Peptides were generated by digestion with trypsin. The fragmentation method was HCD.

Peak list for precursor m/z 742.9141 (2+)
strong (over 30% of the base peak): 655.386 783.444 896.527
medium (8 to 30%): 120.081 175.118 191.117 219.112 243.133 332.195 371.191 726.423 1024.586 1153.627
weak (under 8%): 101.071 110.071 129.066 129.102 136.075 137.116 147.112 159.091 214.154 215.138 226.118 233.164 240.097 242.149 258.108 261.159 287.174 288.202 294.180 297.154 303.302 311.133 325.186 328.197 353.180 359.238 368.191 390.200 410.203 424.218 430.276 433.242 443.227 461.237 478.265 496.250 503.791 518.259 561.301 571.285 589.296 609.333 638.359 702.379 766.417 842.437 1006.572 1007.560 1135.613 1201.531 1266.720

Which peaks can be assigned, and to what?
175.118	y1 +R
288.202	y2 +L
359.238	y3 +A
430.276	y4 +A
655.386	y6 +PQ
726.423	y7 +A
783.444	y8 +G
896.527	y9 +I
1024.586	y10 +Q
1153.627	y11 +E
1266.720	y12 +L
219.112	b2 +AF
332.195	b3 +L
461.237	b4 +E
589.296	b5 +Q
702.379	b6 +I
638.359	y6-NH3
766.417	y8-NH3
1007.560	y10-NH3
1135.613	y11-H2O
443.227	b4-H2O
571.285	b5-H2O
191.117	a2
433.242	a4
561.301	a5
129.066	int(GA)
214.154	int(QI-CO)
215.138	int(LE-CO)
226.118	int(PQ)
233.164	int(FL-CO)
240.097	int(EQ-H2O)
242.149	int(QI)
243.133	int(LE)
258.108	int(EQ)
261.159	int(FL)
297.154	int(APQ)
353.180	int(LEQ-H2O)
368.191	int(APQA)
371.191	int(LEQ)
390.200	int(FLE)
518.259	int(FLEQ)
101.071	immonium Q
120.081	immonium F

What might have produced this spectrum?
AFLEQIGAPQAALR 99%